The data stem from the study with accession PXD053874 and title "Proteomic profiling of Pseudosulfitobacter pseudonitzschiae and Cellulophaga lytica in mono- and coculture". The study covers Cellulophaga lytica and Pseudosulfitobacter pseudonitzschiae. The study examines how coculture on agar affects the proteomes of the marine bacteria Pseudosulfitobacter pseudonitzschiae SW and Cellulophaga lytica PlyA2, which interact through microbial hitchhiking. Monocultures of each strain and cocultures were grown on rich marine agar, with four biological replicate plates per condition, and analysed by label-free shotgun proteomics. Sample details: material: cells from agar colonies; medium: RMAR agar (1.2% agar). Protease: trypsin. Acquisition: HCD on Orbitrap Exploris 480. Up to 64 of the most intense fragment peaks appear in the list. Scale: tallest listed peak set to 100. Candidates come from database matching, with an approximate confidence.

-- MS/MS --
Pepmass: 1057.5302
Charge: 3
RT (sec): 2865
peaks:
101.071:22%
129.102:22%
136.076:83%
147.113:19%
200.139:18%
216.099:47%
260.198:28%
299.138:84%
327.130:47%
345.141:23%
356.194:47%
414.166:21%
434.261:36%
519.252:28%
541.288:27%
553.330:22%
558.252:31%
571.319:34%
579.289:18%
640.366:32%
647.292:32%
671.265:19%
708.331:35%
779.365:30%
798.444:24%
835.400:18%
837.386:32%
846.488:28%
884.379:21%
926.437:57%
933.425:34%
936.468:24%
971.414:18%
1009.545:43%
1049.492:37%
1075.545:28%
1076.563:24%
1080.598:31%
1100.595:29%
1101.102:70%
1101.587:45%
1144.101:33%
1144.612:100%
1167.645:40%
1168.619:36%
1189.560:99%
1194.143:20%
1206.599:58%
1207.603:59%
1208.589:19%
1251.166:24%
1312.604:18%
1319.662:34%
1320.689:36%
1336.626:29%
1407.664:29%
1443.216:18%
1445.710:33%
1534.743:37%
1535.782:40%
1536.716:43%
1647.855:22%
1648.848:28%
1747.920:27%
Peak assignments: 147.113 is y1 +K | 260.198 is y2 +I | 434.261 is y4 +SS | 571.319 is y5 +H | 798.444 is y7 +NL | 1075.545 is y9 +NY | 1206.599 is y10 +M | 1319.662 is y11 +I | 1534.743 is y13 +SQ | 1647.855 is y14 +L | 1100.595 is y20(2+) | 1144.101 is y21(2+) +S | 327.130 is b2 +YY | 414.166 is b3 +S | 671.265 is b5 +QE | 884.379 is b7 +NV | 971.414 is b8 +S | 129.102 is y1-18 | 1189.560 is y10-17 | 1407.664 is b13-17 | 299.138 is a2 | 345.141 is int SQE | 553.330 is int PATAIV | 101.071 is imm. Q | 136.076 is imm. Y | 1101.102 is y20(2+)+i | 1207.603 is y10+i | 1648.848 is y14+i
Top candidate: YYSQENVSPATAIVLSQIMNYNLHSSIK - 99%
Molecular formula: C141H220N36O45S
Calculated monoisotopic mass: 3169.5754 Da
Precursor error: -2.1 ppm
Intensity explained: 47%
Backbone bonds with an ion: 15 of 27
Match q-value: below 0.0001
Source protein: Transcriptional regulator, AraC family (Celly_1546, F0R9N8)
Organism: Cellulophaga lytica
Measured neutral mass: 3169.569 Da